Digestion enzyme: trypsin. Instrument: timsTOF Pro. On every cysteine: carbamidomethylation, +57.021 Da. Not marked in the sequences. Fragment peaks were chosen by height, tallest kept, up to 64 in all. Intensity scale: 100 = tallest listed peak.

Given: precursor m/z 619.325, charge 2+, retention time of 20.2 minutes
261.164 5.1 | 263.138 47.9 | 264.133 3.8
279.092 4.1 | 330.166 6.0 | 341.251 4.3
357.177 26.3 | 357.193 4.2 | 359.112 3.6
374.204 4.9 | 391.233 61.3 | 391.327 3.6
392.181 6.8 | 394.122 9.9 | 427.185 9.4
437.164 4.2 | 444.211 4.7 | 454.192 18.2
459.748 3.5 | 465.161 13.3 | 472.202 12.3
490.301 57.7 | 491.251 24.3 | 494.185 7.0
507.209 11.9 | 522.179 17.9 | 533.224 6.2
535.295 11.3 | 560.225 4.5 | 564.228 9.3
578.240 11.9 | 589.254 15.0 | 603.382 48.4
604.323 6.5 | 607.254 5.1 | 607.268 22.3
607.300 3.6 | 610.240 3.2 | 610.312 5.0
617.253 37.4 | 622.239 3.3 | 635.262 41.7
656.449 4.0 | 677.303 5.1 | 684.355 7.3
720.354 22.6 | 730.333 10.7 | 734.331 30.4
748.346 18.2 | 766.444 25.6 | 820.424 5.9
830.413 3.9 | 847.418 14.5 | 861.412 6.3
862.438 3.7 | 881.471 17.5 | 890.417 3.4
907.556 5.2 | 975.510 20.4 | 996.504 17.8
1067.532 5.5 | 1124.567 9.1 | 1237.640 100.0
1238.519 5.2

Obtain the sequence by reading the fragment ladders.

The neutral mass is 1236.635 Da for the 2+ precursor at m/z 619.325.

y series from the C-terminal end, starting value H2O + H+ (19.018):
y2 263.138: +244.120 = a gap that could be F + P, or L/I + M
y3 391.233: +128.095 = K
y4 490.301: +99.068 = V
y5 603.382: +113.081 = L/I
y6 766.444: +163.062 = Y
y7 881.471: +115.027 = D
y8 996.504: +115.033 = D
y9 1067.532: +71.028 = A
y10 1124.567: +57.035 = G
Subtract the last y ion from the whole peptide (MH+): 113.08 = L/I

b ions read from the N-terminal end; the starting point is a proton (1.007):
b ion 357.177: +356.170 = a gap, left open
b ion 472.202: +115.025 = D
b ion 635.262: +163.060 = Y
b ion 748.346: +113.084 = L/I
b ion 847.418: +99.072 = V
b ion 975.510: +128.092 = K
The gap from the last b ion to the whole peptide (MH+, less water) is 244.12, which corresponds to a gap that could be F + P, or L/I + M

Together the steps give LGADDYLVK<gap 244.120>, with each open stretch written as its mass. Any L could be I.

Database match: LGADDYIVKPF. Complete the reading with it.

- PF: calculated 244.121, observed 244.120
Calculated mass 1236.639 Da; observed 1236.635 Da.

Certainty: 99%
Labelled peaks: y2 at 263.138 | int. IVK at 341.251 | b4 at 357.177 | y3-NH3 at 374.204 | y3 at 391.233 | int. DYI at 392.181 | int. DDY at 394.122 | a5 at 444.211 | b5-H2O at 454.192 | int. ADDY at 465.161 | b5 at 472.202 | y4 at 490.301 | int. DYIV at 491.251 | int. DDYI at 507.209 | y5 at 603.382 | a6 at 607.268 | prec-H2O++ at 610.312 | b6-H2O at 617.253 | b6 at 635.262 | a7 at 720.354 | b7-H2O at 730.333 | b7 at 748.346 | y6 at 766.444 | b8 at 847.418 | y7 at 881.471 | b9 at 975.510 | y8 at 996.504 | y9 at 1067.532 | y10 at 1124.567 | prec at 1237.640